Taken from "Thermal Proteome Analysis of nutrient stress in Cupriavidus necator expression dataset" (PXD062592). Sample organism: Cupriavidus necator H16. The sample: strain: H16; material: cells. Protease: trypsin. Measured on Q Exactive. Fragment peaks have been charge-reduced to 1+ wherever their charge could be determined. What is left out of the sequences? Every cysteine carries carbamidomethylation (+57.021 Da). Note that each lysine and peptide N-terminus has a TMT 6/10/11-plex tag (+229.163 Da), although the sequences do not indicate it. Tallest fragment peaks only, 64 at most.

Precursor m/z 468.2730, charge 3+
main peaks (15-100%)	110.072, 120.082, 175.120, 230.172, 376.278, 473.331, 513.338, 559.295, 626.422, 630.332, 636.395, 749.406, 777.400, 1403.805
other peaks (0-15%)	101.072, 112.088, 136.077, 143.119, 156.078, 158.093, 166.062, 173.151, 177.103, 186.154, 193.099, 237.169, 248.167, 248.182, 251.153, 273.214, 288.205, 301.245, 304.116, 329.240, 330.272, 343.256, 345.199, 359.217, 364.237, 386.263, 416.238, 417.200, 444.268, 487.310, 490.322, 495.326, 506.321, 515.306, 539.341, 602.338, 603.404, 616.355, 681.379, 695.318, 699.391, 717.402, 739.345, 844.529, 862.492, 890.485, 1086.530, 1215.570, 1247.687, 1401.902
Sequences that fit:
1) VDDAFLHK - almost certain
Mods: only the fixed ones | Molecular formula: C59[13C]8H105N13[15N]2O17 | Error: -3.6 ppm | Matched intensity: 69% | Cleavages seen: 7 of 7 | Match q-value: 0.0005 | Species: Cupriavidus necator | Precursor neutral mass: 1401.797 Da | Residues the ladder does not order: none
Marked peaks: 376.278 [y(1)] | 513.338 [y(2)] | 626.422 [y(3)] | 844.529 [y(5)] | 329.240 [b(1)] | 444.268 [b(2)] | 559.295 [b(3)] | 630.332 [b(4)] | 777.400 [b(5)] | 890.485 [b(6)] | 495.326 [y(2)-H2O] | 301.245 [a(1)] | 602.338 [a(4)] | 749.406 [a(5)] | 862.492 [a(6)] | 251.153 [int LH] | 110.072 [imm. H] | 120.082 [imm. F] | 230.172 [tag ion]